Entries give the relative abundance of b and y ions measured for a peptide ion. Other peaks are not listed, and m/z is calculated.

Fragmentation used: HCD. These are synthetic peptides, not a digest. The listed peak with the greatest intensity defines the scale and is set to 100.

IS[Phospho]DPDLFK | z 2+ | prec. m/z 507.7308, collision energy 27
(147.113,29) y1
(281.090,10) b2
(294.181,19) y2
(310.176,12) y5 2+
(407.265,12) y3
(619.345,100) y5
(734.372,22) y6
(901.370,44) y7

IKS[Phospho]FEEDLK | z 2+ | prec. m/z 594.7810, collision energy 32
(147.113,39) y1
(242.186,51) b2
(260.197,100) y2
(375.224,15) y3
(409.185,2) b3
(465.186,2) b7 2+
(504.266,13) y4
(538.239,39) y8 2+
(633.309,12) y5
(685.296,3) b5
(780.377,31) y6
(929.365,19) b7
(947.376,36) y7
(1075.471,2) y8

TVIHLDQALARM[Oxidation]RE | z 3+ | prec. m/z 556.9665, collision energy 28
(148.060,9) y1
(201.123,43) b2
(451.266,9) b4
(495.761,17) y8 2+
(553.275,26) y9 2+
(609.817,61) y10 2+
(678.335,100) y5
(734.888,96) y12 2+

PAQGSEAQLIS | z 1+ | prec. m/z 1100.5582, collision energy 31
(297.156,100) b3
(354.177,34) b4
(441.209,23) b5
(570.252,42) b6
(641.289,51) b7
(769.348,96) b8
(882.432,86) b9
(995.516,40) b10

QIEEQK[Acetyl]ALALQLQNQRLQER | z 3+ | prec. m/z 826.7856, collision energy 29
(175.119,8) y1
(242.150,12) b2
(371.193,5) b3
(472.257,3) y7 2+
(500.235,4) b4
(536.286,3) y8 2+
(545.304,1) y4
(592.828,6) y9 2+
(628.294,4) b5
(656.858,14) y10 2+
(713.400,21) y11 2+
(748.918,50) y12 2+
(798.399,2) b6
(805.460,57) y13 2+
(840.979,100) y14 2+
(926.032,60) y15 2+
(990.061,36) y16 2+
(1054.582,38) y17 2+
(1119.104,82) y18 2+
(1175.646,5) y19 2+

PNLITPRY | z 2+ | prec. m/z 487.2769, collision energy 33
(182.081,34) y1
(212.103,100) b2
(325.187,41) b3
(338.182,4) y2
(435.235,30) y3
(438.271,3) b4
(536.283,92) y4
(649.367,85) y5
(762.451,87) y6
(876.494,99) y7